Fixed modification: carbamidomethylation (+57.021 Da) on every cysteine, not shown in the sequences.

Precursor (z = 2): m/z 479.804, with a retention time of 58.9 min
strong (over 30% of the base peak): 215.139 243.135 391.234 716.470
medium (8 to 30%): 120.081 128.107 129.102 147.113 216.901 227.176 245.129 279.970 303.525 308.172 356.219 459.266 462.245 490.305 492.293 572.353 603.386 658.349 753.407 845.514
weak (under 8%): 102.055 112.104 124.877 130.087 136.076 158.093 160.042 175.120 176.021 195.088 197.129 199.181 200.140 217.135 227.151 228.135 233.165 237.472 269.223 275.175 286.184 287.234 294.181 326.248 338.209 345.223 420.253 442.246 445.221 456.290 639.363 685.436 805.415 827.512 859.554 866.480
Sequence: LELLVPFK
Conf.: very high, 99%
Competing matches: n/a
Share of listed intensity explained: 61%; Cleavages seen: 7 of 7; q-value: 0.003; Protein: DUF4163 domain-containing protein (KB449_17780, A0ABT6TJC7); Residues: 320-327; Precursor neutral mass: 957.593 Da
Peak assignments:
m/z 391.234: y3
m/z 215.139: a2
m/z 243.135: b2
m/z 716.470: y6
m/z 120.081: imm F
m/z 490.305: y4
m/z 845.514: y7
m/z 603.386: y5
m/z 356.219: b3
m/z 147.113: y1
m/z 227.176: internal LL
m/z 129.102: y1-H2O
m/z 245.129: internal PF
m/z 199.181: internal LL-CO
m/z 102.055: imm E
m/z 294.181: y2
m/z 130.087: y1-NH3
m/z 197.129: internal VP
m/z 217.135: internal PF-CO
m/z 827.512: y7-H2O
m/z 338.209: b3-H2O

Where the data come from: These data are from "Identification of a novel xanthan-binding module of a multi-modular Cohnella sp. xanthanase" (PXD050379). The biological source of the sample is Cohnella sp. The sample: strain: 56 VKM B-36720; genome: JAZDQE000000000; material: culture supernatant (secretome); extract: in-gel tryptic digest. Protein cleavage by trypsin. MS2 spectra: HCD, acquired on Q Exactive HF.